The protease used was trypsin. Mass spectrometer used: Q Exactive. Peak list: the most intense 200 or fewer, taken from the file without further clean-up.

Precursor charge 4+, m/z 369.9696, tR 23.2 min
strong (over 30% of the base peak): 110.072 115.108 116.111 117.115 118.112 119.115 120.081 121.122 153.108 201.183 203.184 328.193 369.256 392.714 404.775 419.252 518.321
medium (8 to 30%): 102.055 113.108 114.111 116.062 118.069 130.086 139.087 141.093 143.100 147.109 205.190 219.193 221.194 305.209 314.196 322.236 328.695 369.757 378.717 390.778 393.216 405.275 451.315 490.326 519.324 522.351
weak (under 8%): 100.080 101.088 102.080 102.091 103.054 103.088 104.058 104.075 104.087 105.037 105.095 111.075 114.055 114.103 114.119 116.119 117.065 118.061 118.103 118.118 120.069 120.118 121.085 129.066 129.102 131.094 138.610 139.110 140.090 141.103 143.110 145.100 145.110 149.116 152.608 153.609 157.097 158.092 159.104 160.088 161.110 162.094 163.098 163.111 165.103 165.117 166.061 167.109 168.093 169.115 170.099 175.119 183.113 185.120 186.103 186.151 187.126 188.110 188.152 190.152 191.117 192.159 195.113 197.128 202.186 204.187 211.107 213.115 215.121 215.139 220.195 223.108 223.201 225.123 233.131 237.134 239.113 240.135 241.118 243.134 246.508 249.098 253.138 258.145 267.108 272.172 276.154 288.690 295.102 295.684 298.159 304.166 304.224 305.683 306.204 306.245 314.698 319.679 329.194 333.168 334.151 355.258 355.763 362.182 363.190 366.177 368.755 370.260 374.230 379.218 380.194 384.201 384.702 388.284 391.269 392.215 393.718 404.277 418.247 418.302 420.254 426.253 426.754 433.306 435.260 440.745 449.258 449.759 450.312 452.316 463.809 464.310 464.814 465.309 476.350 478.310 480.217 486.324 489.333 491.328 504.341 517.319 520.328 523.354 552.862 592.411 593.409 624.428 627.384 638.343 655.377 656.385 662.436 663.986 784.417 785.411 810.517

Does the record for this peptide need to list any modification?
Yes, specifically an iTRAQ 8-plex tag on the N-terminus and an iTRAQ 8-plex tag on K7.

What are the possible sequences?
(+304.21)-NVHELEK(+304.21) (0.99)

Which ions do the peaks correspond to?
102.055  Imm-E
110.072  Imm-H
111.075  Imm-H iso1
113.108  tag reporter
114.103  tag reporter
114.111  tag reporter
114.119  tag reporter
115.108  tag reporter
116.111  tag reporter
116.119  tag reporter
117.115  tag reporter
118.103  tag reporter
118.112  tag reporter
118.118  tag reporter
119.115  tag reporter
120.118  tag reporter
121.122  tag reporter
305.209  intact tag
319.679  b3-NH3++
328.193  b3++
328.695  b3++ iso1
329.194  b3++ iso2
366.177  int VHE
384.201  b4-NH3++
384.702  b4-NH3++ iso1
392.714  b4++
393.216  b4++ iso1
393.718  b4++ iso2
419.252  b1
420.254  b1 iso1
433.306  y1-H2O
440.745  b5-NH3++
449.258  b5++
449.759  b5++ iso1
451.315  y1
452.316  y1 iso1
490.326  a2
491.328  a2 iso1
518.321  b2
519.324  b2 iso1
520.328  b2 iso2
627.384  a3
655.377  b3
656.385  b3 iso1
784.417  b4